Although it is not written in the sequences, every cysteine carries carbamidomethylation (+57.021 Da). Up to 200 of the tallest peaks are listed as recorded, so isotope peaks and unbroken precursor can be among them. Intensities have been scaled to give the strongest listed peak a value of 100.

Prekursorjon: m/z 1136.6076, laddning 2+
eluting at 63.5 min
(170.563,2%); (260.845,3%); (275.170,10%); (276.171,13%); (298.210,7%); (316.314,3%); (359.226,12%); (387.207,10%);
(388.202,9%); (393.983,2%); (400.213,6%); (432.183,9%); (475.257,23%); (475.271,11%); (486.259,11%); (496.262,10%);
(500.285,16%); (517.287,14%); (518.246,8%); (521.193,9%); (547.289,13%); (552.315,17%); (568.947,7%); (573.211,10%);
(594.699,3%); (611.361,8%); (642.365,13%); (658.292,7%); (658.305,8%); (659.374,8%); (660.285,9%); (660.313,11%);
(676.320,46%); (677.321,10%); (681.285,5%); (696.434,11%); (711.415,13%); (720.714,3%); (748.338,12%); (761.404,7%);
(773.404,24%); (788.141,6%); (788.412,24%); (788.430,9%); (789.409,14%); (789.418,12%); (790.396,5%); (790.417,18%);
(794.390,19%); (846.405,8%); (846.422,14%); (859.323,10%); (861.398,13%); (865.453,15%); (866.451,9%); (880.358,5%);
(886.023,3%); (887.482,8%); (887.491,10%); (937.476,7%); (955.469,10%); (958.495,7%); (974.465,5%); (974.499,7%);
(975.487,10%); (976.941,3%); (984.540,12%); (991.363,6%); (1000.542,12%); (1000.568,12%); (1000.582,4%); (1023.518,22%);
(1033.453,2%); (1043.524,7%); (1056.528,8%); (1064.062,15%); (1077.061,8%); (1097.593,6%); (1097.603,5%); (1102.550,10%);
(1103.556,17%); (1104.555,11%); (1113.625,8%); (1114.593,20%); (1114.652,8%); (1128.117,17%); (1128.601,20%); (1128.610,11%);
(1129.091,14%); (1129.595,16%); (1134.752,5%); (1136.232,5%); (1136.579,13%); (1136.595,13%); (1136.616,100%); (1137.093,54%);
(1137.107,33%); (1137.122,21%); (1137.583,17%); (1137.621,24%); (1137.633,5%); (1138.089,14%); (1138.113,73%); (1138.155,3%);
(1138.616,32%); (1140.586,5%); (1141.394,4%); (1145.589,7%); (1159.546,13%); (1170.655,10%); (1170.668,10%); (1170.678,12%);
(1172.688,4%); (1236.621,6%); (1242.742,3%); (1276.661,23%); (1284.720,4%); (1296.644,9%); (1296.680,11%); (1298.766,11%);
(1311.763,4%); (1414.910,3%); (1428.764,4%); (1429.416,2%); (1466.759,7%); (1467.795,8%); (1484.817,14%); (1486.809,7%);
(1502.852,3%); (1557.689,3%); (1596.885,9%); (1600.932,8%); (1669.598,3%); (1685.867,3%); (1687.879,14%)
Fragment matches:
275.170 y3
475.257 y5
659.374 y7
788.412 y8
887.482 y9
1000.568 y10
1170.668 y12
1596.885 y16
1023.518 y20++
518.246 b4
676.320 b6
846.422 b8
974.465 b9
1102.550 b10
1159.546 b11
1484.817 b14
658.305 b6-H2O
1466.759 b14-H2O
677.321 b6 isotope
789.409 y8 isotope
789.418 y8 isotope
Assignment: IIMCSALGQQGLLVEAIEAGAK
Estimated confidence: very high
Modified residues: only the fixed ones
Explained intensity: 18%
Bonds covered: 13 of 21
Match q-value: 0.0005
Protein: Chemotaxis protein CheY (NEF87_000982, A0ABY6HP83)
Residues the ladder does not order: M3-C4, S5-A6, L7-G8, A16-I17, E18-A19, G20-K22

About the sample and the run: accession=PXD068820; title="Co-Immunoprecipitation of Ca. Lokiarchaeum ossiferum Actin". Biological source: Candidatus Lokiarchaeum ossiferum. Sample details: material: formaldehyde-crosslinked cell lysate; treatment: IgG beads (control); extract: immunoprecipitation, on-bead digest. Cleaved with trypsin. Which instrument? timsTOF HT.